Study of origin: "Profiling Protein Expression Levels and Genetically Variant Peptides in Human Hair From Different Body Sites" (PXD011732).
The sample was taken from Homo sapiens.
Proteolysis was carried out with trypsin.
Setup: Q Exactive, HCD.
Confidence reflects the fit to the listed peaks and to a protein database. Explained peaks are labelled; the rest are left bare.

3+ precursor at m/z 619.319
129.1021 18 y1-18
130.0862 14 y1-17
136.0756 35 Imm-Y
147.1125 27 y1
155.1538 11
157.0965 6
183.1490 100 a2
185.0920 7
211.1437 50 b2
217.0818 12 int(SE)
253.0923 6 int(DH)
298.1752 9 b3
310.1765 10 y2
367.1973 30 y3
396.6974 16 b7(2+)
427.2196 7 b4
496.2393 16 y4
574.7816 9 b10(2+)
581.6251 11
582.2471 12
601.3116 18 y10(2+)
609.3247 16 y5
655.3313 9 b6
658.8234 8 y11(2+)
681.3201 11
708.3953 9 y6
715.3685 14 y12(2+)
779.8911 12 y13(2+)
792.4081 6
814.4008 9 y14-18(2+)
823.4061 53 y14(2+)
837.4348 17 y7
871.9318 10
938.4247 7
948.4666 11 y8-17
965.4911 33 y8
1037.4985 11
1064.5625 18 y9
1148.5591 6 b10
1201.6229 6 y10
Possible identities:
#1 (+26)-LASELDHVQEVLEGYK, probability 45%
Observed mass: 1854.935 Da